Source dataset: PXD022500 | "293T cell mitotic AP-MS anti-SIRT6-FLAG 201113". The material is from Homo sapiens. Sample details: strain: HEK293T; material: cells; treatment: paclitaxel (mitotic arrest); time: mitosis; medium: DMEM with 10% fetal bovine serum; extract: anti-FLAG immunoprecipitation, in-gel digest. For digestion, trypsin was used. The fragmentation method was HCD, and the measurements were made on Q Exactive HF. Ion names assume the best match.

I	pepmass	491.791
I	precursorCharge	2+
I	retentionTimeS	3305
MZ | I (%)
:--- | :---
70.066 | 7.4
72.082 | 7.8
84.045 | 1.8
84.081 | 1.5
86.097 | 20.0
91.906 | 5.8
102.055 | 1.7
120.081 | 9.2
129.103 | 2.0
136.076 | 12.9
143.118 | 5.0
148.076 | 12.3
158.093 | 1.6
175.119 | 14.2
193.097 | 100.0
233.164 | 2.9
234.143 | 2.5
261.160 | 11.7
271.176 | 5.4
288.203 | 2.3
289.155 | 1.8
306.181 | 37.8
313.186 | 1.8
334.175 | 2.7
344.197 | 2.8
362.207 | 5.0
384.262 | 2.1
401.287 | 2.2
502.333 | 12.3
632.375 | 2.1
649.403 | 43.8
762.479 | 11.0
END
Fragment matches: 86.097 [immonium L/I], 120.081 [immonium F], 136.076 [immonium Y], 158.093 [y1-NH3], 175.119 [y1], 193.097 [a2], 233.164 [int(IF-CO)], 261.160 [int(IF)], 271.176 [y2-NH3], 288.203 [y2], 306.181 [a3], 334.175 [b3], 344.197 [int(FLT-H2O)], 362.207 [int(FLT)], 502.333 [y4], 632.375 [y5-NH3], 649.403 [y5], 762.479 [y6]
Shortlist:
#1 GYIFLTLR - probable
Molecular formula: C48H75N11O11; Monoisotopic mass: 981.5648 Da; Intensity explained: 84%; Cleavages seen: 5 of 7; Source protein: E3 ubiquitin-protein ligase TRIM56 (TRIM56, Q9BRZ2); Organism: Homo sapiens; Measured neutral mass: 981.567 Da; Residues the ladder does not order: G1-Y2, L5-T6